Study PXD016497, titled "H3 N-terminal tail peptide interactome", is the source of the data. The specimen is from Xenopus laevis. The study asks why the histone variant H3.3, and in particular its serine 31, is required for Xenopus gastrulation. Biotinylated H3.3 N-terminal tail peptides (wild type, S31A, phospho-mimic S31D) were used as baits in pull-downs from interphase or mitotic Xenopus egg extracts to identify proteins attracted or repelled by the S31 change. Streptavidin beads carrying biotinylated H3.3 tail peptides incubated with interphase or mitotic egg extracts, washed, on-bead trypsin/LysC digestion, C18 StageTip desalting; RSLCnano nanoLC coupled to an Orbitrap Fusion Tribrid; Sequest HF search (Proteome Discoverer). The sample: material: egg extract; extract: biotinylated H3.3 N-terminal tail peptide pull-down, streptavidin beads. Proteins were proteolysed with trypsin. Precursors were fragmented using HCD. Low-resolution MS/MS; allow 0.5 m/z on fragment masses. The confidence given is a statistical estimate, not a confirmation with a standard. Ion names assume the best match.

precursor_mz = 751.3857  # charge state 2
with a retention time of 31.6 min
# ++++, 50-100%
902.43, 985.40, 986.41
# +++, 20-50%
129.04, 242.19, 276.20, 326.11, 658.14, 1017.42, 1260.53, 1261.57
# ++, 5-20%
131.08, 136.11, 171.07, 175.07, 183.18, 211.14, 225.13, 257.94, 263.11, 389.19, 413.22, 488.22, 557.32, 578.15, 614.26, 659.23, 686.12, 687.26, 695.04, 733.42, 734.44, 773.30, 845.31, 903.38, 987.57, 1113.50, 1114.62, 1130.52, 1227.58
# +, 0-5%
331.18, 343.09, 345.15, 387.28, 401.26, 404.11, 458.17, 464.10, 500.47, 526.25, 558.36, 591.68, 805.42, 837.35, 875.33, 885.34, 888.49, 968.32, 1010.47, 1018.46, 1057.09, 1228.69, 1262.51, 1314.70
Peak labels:
m/z 175.07: y1
m/z 401.26: y3
m/z 488.22: y4
m/z 658.14: y6
m/z 773.30: y7
m/z 387.28: y7++
m/z 888.49: y8
m/z 985.40: y9
m/z 1113.50: y10
m/z 557.32: y10++
m/z 1260.53: y11
m/z 695.04: y12++
m/z 242.19: b2
m/z 389.19: b3
m/z 614.26: b5
m/z 968.32: y9-NH3
m/z 225.13: b2-NH3
m/z 659.23: y6 iso1
m/z 986.41: y9 iso1
m/z 1114.62: y10 iso1
Possible sequences: {"IQFKPDDGLSPER": "50%", "IQFKPDDGISPER": "50%"}
Observed mass: 1500.757 Da